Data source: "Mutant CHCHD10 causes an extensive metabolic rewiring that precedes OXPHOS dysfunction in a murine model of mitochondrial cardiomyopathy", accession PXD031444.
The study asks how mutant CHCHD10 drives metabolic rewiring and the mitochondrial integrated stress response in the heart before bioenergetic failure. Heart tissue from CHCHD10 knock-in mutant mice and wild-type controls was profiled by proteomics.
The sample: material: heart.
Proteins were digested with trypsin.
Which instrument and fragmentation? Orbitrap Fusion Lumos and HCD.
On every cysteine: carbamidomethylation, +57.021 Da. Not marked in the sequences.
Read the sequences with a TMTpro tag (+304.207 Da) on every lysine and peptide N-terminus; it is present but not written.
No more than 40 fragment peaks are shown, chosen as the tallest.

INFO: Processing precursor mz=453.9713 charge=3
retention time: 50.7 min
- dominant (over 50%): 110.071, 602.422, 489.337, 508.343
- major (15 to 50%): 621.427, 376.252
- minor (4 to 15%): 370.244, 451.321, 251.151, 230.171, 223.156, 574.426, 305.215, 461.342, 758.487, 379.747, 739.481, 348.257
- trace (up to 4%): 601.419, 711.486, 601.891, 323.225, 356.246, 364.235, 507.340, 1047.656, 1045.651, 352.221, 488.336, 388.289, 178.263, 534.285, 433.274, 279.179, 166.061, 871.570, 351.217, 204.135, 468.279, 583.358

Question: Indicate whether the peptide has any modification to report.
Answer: Negative.

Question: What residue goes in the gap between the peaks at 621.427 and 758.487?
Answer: The residue matching the gap of 137.060 is histidine (H), residue mass 137.059.

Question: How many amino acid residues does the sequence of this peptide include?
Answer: 7 residues.

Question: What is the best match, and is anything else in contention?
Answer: AILHLGK, confident

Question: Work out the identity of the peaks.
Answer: 110.07 (imm H), 223.16 (int LH-28), 251.15 (int LH), 305.22 (cleaved tag), 348.26 (a1), 364.24 (int ILH), 370.24 (b4(2+)), 376.25 (b1), 379.75 (y4(2+)), 451.32 (y1), 461.34 (a2), 489.34 (b2), 508.34 (y2), 574.43 (a3), 602.42 (b3), 621.43 (y3), 711.49 (a4), 739.48 (b4), 758.49 (y4), 871.57 (y5)

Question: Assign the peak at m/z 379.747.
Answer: The signal at m/z 379.747 corresponds to y4(2+), namely the last 4 residues (HLGK), charge 2+.

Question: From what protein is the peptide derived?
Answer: Protein HTATIP2 (Htatip2, Q9Z2G9), residues 229 to 235.